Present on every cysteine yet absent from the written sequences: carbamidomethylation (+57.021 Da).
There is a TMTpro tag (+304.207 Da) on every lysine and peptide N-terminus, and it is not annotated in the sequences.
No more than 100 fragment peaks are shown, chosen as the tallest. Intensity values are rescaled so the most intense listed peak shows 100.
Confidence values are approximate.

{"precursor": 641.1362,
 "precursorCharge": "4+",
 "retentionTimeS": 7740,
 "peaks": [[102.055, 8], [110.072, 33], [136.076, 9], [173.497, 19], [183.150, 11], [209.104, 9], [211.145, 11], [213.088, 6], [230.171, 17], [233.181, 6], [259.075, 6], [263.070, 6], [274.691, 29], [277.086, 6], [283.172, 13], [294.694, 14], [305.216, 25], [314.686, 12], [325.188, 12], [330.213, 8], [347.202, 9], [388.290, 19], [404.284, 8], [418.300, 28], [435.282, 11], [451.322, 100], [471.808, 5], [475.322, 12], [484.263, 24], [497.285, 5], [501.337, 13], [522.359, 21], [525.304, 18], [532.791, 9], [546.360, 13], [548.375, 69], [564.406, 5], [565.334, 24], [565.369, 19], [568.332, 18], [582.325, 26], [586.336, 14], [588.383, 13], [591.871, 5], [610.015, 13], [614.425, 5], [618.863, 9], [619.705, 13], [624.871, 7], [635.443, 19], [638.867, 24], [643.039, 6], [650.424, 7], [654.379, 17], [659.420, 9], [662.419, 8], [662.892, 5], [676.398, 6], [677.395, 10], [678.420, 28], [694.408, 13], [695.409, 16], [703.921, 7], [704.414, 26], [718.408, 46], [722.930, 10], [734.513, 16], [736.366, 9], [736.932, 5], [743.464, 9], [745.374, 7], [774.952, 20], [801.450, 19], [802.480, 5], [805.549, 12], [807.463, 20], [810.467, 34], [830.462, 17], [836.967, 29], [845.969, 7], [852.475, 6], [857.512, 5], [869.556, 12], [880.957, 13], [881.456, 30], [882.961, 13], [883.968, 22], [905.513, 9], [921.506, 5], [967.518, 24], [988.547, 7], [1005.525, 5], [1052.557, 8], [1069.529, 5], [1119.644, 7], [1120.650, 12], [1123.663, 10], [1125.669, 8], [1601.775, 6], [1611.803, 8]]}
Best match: KGPEDTAQLAHAVLAK (confidence 0.99)
Chemical formula: C96[13C]21H196N24[15N]6O32; Theoretical neutral mass: 2560.5159 Da; Explained intensity: 30%; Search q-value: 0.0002; Taxon: Mus musculus; Observed mass: 2560.516 Da; Stretches of unproven order: K1-D5
Assignments:
* 451.32 = y1
* 522.36 = y2
* 635.44 = y3
* 734.51 = y4
* 805.55 = y5
* 471.81 = y6++
* 568.33 = b5++
* 618.86 = b6++
* 654.38 = b7++
* 718.41 = b8++
* 774.95 = b9++
* 810.47 = b10++
* 586.34 = b11+++
* 610.02 = b12+++
* 643.04 = b13+++
* 704.41 = b15+++
* 905.51 = b12-H2O++
* 102.06 = imm E
* 110.07 = imm H
* 305.22 = tag ion
Probably co-isolated: LM[+15.9949]IEM[+15.9949]DGTENK (3+, m/z 641.00): b2 565.33, y2 565.37, b3 678.42, y3 694.41, b4 807.46, y5 852.48, b6 1069.53

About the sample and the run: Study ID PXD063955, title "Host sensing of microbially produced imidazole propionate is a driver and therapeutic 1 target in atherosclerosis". The analysed material came from Mus musculus. The digest was prepared with trypsin. MS/MS on Orbitrap Fusion, fragmentation by HCD.